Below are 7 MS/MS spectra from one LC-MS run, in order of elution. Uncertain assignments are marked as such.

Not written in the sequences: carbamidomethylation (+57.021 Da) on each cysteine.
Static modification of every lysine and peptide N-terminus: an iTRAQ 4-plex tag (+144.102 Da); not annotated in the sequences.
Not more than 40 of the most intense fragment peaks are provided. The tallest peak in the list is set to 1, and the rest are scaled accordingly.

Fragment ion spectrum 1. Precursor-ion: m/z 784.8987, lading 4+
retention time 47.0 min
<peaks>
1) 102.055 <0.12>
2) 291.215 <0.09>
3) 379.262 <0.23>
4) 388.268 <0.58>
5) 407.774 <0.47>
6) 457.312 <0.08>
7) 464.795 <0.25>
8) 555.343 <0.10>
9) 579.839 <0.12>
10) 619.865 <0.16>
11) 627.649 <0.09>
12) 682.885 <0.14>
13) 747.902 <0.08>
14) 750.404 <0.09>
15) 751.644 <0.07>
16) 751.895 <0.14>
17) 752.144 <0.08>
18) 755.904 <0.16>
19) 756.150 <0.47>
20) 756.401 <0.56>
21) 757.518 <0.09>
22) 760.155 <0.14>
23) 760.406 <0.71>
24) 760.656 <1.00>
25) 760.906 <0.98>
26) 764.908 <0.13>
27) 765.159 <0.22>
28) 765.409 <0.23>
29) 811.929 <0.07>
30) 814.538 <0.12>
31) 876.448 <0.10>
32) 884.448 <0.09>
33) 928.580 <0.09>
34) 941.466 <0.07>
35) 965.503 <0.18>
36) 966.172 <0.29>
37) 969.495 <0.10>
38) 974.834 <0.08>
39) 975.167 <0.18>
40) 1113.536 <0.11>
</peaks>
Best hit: RRPPKGEEGS[Phospho]EEEETENGPKPK
Probability correct: 99%
Bonds covered: 9 of 21
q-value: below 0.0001
Source protein: RNA polymerase-associated protein CTR9 homolog (Ctr9, Q62018)
Residues: 961-982
Peaks accounted for: precursor-H3PO4⁴⁺ 13C at 760.656 | precursor-H3PO4⁴⁺ 13C2 at 760.906 | precursor-H3PO4⁴⁺ at 760.406 | y2 at 388.268 | y5²⁺ at 407.774 | y6²⁺ at 464.795 | y4²⁺ at 379.262 | b8²⁺ at 619.865 | b10-H3PO4²⁺ at 682.885 | y8²⁺ at 579.839 | imm. E at 102.055 | y5 at 814.538 | b7²⁺ at 555.343 | b13-H3PO4²⁺ at 876.448 | y4 at 757.518 | y1 at 291.215 | y6 at 928.580 | b2 at 457.312 | b12-H3PO4²⁺ at 811.929

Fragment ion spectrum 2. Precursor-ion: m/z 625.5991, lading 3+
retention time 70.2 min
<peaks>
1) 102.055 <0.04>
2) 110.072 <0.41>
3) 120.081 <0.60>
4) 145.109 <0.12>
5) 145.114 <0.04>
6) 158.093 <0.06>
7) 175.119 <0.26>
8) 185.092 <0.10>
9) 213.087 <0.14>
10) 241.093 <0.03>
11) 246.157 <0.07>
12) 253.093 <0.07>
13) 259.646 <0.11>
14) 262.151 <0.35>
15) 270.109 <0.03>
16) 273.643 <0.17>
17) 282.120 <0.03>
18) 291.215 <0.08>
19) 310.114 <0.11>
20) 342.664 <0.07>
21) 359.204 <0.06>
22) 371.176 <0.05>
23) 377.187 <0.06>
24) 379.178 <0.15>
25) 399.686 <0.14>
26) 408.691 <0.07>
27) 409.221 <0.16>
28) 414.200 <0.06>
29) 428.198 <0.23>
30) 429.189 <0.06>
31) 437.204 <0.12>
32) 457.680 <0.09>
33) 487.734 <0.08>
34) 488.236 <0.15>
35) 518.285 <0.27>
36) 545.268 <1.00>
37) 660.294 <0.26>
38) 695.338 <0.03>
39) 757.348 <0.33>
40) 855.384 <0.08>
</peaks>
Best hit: TYHS[Phospho]SGGGFPDGPESR
Probability correct: 60%
Alternative assignments: TYHSS[Phospho]GGGFPDGPESR (confidence 40%)
Positional isomers that this scan does not fully resolve.
Source protein: Splicing regulator ARVCF (Arvcf, P98203)
Residues: 183-198
Peaks accounted for, assuming the first: y5 at 545.268 | imm. F at 120.081 | imm. H at 110.072 | y2 at 262.151 | y7 at 757.348 | a3 at 518.285 | y1 at 175.119 | y6 at 660.294 | b3²⁺ at 273.643 | b2 at 409.221 | y7²⁺ at 379.178 | internal-PD at 213.087 | intact tag at 145.109 | b8-H3PO4²⁺ at 437.204 | internal-PD-CO at 185.092 | b7²⁺ at 457.680 | b1 at 246.157 | b7-H3PO4²⁺ at 408.691 | y1-NH3 at 158.093 | imm. E at 102.055 | internal-PDG at 270.109

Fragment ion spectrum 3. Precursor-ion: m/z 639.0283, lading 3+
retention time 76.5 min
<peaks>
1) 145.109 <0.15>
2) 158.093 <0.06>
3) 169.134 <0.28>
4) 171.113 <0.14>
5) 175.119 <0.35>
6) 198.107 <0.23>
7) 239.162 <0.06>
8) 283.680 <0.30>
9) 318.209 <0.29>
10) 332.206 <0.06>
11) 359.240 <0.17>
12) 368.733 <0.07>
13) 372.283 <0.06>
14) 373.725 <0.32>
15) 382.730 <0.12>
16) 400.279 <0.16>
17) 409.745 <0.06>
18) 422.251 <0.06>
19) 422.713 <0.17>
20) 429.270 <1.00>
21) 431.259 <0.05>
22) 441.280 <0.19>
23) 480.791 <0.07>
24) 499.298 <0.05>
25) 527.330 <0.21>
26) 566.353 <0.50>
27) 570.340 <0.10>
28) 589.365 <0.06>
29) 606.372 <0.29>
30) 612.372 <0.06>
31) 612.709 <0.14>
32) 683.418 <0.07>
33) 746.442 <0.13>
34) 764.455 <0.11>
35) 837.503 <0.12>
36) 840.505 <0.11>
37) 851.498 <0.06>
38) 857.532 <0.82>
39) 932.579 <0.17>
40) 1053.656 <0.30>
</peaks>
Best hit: RVPS[Phospho]PTPVPKEAIR
Probability correct: 99%
Bonds covered: 5 of 13
Source protein: Serine/arginine repetitive matrix protein 2 (Srrm2, Q8BTI8)
Residues: 2532-2545
Peaks accounted for: y6²⁺ at 429.270 | y6 at 857.532 | b4-H3PO4 at 566.353 | y1 at 175.119 | y8 at 1053.656 | b4-H3PO4²⁺ at 283.680 | precursor-H3PO4³⁺ at 606.372 | y8²⁺ at 527.330 | y3 at 359.240 | b6-H2O²⁺ at 422.713 | b2 at 400.279 | intact tag at 145.109 | b6-H3PO4²⁺ at 382.730 | y6-NH3 at 840.505 | b6-H3PO4 at 764.455 | internal-PKEA at 570.340 | internal-PKEAI at 683.418 | b8-H3PO4²⁺ at 480.791 | a2 at 372.283 | b5-H3PO4²⁺ at 332.206 | y1-NH3 at 158.093 | b7-H3PO4²⁺ at 431.259 | internal-PKE at 499.298

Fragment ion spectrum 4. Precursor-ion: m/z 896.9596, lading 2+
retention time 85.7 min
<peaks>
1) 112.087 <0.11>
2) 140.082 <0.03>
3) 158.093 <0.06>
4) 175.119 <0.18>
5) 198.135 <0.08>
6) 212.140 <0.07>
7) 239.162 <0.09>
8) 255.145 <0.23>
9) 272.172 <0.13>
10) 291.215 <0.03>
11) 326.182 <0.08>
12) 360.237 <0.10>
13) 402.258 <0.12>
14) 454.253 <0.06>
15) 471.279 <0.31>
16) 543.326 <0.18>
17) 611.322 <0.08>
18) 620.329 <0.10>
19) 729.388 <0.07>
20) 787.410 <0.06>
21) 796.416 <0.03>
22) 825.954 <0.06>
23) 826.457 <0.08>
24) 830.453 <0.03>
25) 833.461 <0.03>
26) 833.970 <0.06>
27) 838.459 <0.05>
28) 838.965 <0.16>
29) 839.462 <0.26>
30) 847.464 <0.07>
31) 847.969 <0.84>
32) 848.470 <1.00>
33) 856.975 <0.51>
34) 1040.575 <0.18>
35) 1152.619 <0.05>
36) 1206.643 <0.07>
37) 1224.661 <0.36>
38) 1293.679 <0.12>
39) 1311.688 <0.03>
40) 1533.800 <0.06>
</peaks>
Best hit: TRS[Phospho]PSPTLGESLAPR
Probability correct: 95%
Bonds covered: 7 of 14
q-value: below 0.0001
Source protein: Pleckstrin homology-like domain family B member 1 (Phldb1, Q6PDH0)
Residues: 518-532
Peaks accounted for: precursor-H3PO4²⁺ 13C at 848.470 | precursor-H3PO4²⁺ at 847.969 | y12 at 1224.661 | b3-H3PO4 at 471.279 | y2-NH3 at 255.145 | y5 at 543.326 | y1 at 175.119 | y10 at 1040.575 | y2 at 272.172 | y13-H3PO4 at 1293.679 | b2 at 402.258 | imm. R-NH3 at 112.087 | b11-H3PO4²⁺ at 620.329 | y3-NH3 at 326.182 | y7 at 729.388 | y12-H2O at 1206.643 | y1-NH3 at 158.093 | b10-H3PO4 at 1152.619

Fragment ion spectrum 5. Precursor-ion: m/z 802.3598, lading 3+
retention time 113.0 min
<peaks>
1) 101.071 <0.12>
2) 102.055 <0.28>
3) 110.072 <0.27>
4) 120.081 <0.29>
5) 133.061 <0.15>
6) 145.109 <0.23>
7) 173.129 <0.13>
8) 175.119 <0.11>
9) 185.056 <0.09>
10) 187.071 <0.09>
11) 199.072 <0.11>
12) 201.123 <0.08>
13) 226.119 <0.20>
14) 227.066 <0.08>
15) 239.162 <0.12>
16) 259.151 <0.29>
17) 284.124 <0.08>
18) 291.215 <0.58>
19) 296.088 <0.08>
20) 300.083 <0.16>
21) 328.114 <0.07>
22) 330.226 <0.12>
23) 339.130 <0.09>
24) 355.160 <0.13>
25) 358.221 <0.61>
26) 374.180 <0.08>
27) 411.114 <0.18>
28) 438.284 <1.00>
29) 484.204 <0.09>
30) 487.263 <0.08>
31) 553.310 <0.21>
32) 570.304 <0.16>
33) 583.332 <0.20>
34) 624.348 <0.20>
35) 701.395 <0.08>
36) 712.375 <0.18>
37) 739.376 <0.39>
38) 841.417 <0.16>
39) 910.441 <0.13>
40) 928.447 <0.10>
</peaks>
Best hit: NVPQEESLEDS[Phospho]DVDADFK
Probability correct: 85%
Alternative assignments: NVPQEES[Phospho]LEDSDVDADFK (confidence 10%)
Positional isomers that this scan does not fully resolve.
Bonds covered: 11 of 17
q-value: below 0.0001
Source protein: Importin subunit alpha-4 (Kpna3, O35344)
Residues: 50-67
Peaks accounted for, assuming the first: y2 at 438.284 | b2 at 358.221 | y1 at 291.215 | y5 at 739.376 | b1 at 259.151 | imm. F at 120.081 | imm. E at 102.055 | intact tag at 145.109 | y3 at 553.310 | y4 at 624.348 | b4 at 583.332 | internal-PQ at 226.119 | b5 at 712.375 | b6 at 841.417 | internal-SL-CO at 173.129 | b7-H2O at 910.441 | internal-PQE at 355.160 | imm. Q at 101.071 | a2 at 330.226 | b7 at 928.447 | internal-PQEE at 484.204 | internal-DA at 187.071 | internal-SL at 201.123

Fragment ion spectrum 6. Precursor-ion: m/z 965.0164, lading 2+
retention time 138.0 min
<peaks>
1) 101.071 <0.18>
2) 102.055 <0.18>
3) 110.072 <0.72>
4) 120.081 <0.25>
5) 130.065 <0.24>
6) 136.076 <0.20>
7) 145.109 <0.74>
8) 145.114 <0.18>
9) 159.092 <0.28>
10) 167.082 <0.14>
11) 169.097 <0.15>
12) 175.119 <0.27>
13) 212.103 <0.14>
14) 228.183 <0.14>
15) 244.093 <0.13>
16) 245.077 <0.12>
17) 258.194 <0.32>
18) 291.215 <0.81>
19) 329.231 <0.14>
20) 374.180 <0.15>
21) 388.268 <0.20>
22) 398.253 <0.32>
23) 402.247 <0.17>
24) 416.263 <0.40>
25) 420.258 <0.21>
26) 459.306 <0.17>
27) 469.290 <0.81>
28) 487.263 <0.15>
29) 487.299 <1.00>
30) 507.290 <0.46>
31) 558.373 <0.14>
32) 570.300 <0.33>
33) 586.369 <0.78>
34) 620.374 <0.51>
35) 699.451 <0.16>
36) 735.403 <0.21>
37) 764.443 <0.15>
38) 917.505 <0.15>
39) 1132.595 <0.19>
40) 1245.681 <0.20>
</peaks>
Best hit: LASAVLSQS[Phospho]LDLSEK
Probability correct: 85%
Alternative assignments: LASAVLS[Phospho]QSLDLSEK (confidence 10%)
Positional isomers that this scan does not fully resolve.
Bonds covered: 11 of 14
Source protein: Unconventional myosin-IXb (Myo9b, Q9QY06)
Residues: 1294-1308
Peaks accounted for, assuming the first: b4 at 487.299 | b4-H2O at 469.290 | y1 at 291.215 | b5 at 586.369 | intact tag at 145.109 | y4 at 620.374 | y3 at 507.290 | b3 at 416.263 | b1 at 258.194 | b3-H2O at 398.253 | y2 at 420.258 | y5 at 735.403 | y10-H3PO4 at 1245.681 | a3 at 388.268 | y9-H3PO4 at 1132.595 | imm. Q at 101.071 | imm. E at 102.055 | a4 at 459.306 | y2-H2O at 402.247 | b6 at 699.451 | y7-H3PO4 at 917.505 | b2 at 329.231 | a5 at 558.373

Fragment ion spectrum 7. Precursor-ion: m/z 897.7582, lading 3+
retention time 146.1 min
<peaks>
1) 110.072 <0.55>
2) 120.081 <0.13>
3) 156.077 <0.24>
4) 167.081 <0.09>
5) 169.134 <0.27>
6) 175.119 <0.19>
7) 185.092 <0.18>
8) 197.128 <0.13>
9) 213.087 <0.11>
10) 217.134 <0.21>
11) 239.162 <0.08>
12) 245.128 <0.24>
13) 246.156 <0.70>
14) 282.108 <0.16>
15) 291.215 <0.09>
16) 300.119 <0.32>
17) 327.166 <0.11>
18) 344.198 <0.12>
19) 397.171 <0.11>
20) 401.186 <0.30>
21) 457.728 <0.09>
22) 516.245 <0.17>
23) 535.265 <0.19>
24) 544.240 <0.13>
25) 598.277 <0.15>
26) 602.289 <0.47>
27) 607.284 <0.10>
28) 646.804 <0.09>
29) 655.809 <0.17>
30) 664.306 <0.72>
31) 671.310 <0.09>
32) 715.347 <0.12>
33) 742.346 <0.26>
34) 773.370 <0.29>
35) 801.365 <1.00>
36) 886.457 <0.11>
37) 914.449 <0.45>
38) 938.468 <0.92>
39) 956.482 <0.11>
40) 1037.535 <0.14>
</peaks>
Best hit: FNEEHIPDSPFVVPVAS[Phospho]PSGDAR
Probability correct: 99%
Bonds covered: 9 of 22
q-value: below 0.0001
Source protein: Filamin-A (Flna, Q8BTM8)
Residues: 2311-2333
Peaks accounted for: b5 at 801.365 | y10-H3PO4 at 938.468 | b4 at 664.306 | y2 at 246.156 | imm. H at 110.072 | y6 at 602.289 | b6 at 914.449 | internal-PDS at 300.119 | b5²⁺ at 401.186 | a5 at 773.370 | internal-VP-CO at 169.134 | y8-H3PO4 at 742.346 | internal-PF at 245.128 | internal-PF-CO at 217.134 | b3 at 535.265 | y1 at 175.119 | internal-SP at 185.092 | b10²⁺ at 655.809 | internal-PDS-H2O at 282.108 | b9-H2O²⁺ at 598.277 | y11-H3PO4 at 1037.535 | imm. F at 120.081 | internal-VP at 197.128 | internal-PDSPF at 544.240 | internal-PFV at 344.198 | internal-PD at 213.087 | a6 at 886.457 | internal-PDSP at 397.171 | b9²⁺ at 607.284 | b6²⁺ at 457.728 | internal-SP-H2O at 167.081 | y7-H3PO4 at 671.310 | b10-H2O²⁺ at 646.804

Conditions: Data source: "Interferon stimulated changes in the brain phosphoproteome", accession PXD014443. Species: Mus musculus. Urea/thiourea lysis, reduction/alkylation, trypsin digestion, 4-plex iTRAQ labelling, phosphopeptide enrichment into single, multi and non-phosphorylated pools, offline HILIC fractionation (10 fractions), DDA on Q Exactive Plus. Proteins were subjected to digestion with trypsin.